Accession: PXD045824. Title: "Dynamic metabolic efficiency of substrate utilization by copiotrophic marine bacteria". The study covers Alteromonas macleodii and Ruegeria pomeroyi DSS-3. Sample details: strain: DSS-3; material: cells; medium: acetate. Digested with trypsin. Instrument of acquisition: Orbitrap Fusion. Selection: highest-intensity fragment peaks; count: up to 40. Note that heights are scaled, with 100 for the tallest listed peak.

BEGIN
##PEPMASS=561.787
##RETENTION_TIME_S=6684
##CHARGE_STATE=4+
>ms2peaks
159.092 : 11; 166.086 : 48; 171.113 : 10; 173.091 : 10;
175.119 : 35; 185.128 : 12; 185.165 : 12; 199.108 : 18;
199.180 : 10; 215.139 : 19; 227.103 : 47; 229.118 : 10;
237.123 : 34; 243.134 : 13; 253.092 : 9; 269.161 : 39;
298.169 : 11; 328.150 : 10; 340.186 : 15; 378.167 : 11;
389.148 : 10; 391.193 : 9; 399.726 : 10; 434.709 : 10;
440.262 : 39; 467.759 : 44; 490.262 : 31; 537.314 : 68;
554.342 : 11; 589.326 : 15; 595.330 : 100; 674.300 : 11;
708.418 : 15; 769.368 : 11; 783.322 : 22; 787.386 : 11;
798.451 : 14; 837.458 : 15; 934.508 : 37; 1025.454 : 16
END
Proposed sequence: AWHDSWIELATPEIPHSVR, very likely, 90%
Mods: none; Theoretical neutral mass: 2243.1124 Da; Share of listed intensity explained: 38%; Bonds covered: 7 of 18; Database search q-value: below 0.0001; Source protein: HAD-superfamily hydrolase, subfamily IA, variant 1 family protein (SPO3822, Q5LLU9); Observed mass: 2243.119 Da
Fragment ions: imm(W) at 159.092, y1+ at 175.119, y5++ at 298.169, TPE internal at 328.150, PEI internal at 340.186, DSW internal at 389.148, y8++ at 467.759, y5+ at 595.330, y6+ at 708.418, b6+ at 783.322, y7+ at 837.458, y8+ at 934.508, b8+ at 1025.454